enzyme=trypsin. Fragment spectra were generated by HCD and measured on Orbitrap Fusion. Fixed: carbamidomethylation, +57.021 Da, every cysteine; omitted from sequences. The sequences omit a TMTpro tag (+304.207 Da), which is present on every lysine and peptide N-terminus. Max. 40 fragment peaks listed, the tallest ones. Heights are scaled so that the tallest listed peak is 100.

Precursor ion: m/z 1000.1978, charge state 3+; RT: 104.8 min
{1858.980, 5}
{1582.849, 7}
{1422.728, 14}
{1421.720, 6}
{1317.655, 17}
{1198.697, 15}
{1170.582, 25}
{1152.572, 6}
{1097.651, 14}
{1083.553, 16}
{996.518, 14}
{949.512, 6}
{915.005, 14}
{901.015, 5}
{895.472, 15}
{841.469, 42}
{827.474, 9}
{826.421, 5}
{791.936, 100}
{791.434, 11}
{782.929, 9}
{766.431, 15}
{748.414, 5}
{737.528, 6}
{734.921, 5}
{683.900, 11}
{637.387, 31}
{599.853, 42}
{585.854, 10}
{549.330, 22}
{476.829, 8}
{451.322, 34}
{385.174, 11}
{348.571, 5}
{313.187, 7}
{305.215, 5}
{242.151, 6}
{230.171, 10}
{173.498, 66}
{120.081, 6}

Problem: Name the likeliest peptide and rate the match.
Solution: KGSSETPATDVFSSTEEGEK
Conf.: 0.99

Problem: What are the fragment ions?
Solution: 451.32 y1+; 637.39 y3+; 766.43 y4+; 895.47 y5+; 996.52 y6+; 1083.55 y7+; 1170.58 y8+; 1317.66 y9+; 1097.65 b5+; 549.33 b5++; 1198.70 b6+; 599.85 b6++; 683.90 b8++; 1582.85 b10+; 791.94 b10++; 841.47 b11++; 915.01 b12++; 748.41 y4-H2O+; 1152.57 y8-H2O+; 782.93 b10-H2O++; 949.51 b13-H2O++; 385.17 internal PATD; 120.08 immonium F; 305.22 intact tag

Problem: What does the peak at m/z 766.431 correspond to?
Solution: m/z 766.431 corresponds to y4+, i.e. the last 4 residues (EGEK), charge 1+.

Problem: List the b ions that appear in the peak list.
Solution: b5, b6, b8, b10, b11 and b12.

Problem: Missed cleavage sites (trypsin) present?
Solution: Cleavage did not occur after K1; the total is 1.

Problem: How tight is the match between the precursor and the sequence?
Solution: The expected m/z is 1000.1940, making the error +3.8 ppm.